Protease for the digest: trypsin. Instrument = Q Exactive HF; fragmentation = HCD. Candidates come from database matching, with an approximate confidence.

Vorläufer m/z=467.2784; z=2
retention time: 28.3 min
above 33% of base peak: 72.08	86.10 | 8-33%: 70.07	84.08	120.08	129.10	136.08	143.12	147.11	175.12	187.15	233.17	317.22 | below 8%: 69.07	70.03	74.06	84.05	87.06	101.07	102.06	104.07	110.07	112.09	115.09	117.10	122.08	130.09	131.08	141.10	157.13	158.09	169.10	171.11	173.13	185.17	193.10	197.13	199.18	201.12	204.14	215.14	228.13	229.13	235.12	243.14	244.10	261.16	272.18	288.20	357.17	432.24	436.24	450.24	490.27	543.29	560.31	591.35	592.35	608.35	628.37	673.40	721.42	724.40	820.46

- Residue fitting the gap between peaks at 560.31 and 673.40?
  The interval measures 113.09 and matches leucine or isoleucine (L/I), residue mass 113.08.

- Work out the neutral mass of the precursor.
  A neutral mass of 932.542 Da follows from (m/z − 1.00728) × 2.

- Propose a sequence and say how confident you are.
  LFLNEVAK
Est. probability: 0.98

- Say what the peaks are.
  72.08 [V immonium]; 84.05 [E-H2O immonium]; 84.08 [K-NH3 immonium]; 86.10 [L/I immonium]; 87.06 [N immonium]; 102.06 [E immonium]; 120.08 [F immonium]; 129.10 [y1-H2O]; 130.09 [y1-NH3]; 143.12 [internal-VA-CO]; 147.11 [y1]; 171.11 [internal-VA]; 201.12 [y2-NH3]; 228.13 [internal-LN]; 233.17 [a2]; 244.10 [internal-NE]; 261.16 [b2]; 317.22 [y3]; 543.29 [y5-NH3]; 560.31 [y5]; 673.40 [y6]; 820.46 [y7]

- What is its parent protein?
  E3 ubiquitin-protein ligase TRIM8 (TRIM8, Q9BZR9), residues 332 to 339.